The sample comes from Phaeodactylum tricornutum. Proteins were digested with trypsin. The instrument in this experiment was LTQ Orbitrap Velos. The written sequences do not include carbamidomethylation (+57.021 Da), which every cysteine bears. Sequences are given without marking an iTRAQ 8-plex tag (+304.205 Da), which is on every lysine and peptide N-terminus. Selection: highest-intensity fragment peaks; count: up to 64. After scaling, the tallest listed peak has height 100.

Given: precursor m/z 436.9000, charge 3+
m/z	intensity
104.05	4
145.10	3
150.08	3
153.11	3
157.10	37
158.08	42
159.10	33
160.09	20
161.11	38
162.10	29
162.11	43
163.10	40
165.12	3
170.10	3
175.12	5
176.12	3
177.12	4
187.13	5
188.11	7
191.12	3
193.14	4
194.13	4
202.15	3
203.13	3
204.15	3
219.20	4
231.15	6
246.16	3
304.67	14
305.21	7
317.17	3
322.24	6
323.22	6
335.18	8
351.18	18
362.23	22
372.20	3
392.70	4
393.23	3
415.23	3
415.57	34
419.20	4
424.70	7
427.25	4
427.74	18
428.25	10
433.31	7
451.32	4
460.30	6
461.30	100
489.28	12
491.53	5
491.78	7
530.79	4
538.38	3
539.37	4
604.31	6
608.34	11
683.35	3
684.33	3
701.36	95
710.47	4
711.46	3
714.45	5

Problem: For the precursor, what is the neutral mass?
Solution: 1307.678 Da [(m/z − 1.00728) × 3].

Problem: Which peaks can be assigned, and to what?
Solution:
* 175.12 = y1
* 489.28 = y4
* 604.31 = y5
* 701.36 = y6
* 351.18 = y6²⁺
* 424.70 = y7²⁺
* 362.23 = b1
* 461.30 = b2
* 608.34 = b3
* 683.35 = y6-H2O
* 684.33 = y6-NH3
* 433.31 = a2
* 415.57 = precursor-CH4SO³⁺
* 104.05 = Imm-M
* 305.21 = tag ion

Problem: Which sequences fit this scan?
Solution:
  GVM[Oxidation]PDNTVR - 99%

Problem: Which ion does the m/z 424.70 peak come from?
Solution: The ion y7²⁺ gives the peak at m/z 424.70; it corresponds to the last 7 residues (MPDNTVR), charge 2+.

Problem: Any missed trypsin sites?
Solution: None present.